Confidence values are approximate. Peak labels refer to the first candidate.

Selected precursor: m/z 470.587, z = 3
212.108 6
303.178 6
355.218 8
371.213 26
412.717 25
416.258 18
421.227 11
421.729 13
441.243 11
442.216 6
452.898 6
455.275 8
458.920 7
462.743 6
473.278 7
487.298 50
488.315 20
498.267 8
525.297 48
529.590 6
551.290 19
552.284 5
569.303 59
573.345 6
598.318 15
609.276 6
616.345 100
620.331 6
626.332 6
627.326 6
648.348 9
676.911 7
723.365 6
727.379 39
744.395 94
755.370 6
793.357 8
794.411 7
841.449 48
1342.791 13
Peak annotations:
y2+ +QR 303.178
y3+ +I 416.258
y4+ +A 487.298
y5+ +E 616.345
y6+ +Q 744.395
y7+ +P 841.449
y7++ 421.227
b7+ 569.303
b9+ +PQ 794.411
y6-NH3+ 727.379
y7-NH3++ 412.717
y8-H2O++ 462.743
b7-H2O+ 551.290
b7-NH3+ 552.284
b8-H2O+ 648.348
Suggested sequence: AGKGGPTPQEAIQR
Match probability: 0.90
Mods: none; Calculated mass: 1408.7423 Da; Explained intensity: 65%; Bond coverage: 6 of 13; Observed mass: 1408.739 Da

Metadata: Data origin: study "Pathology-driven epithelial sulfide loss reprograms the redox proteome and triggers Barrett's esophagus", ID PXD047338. The sample was sourced from Homo sapiens. Experimental condition: material: esophageal biopsy. The enzyme used for digestion was trypsin. Instrument: timsTOF Pro 2.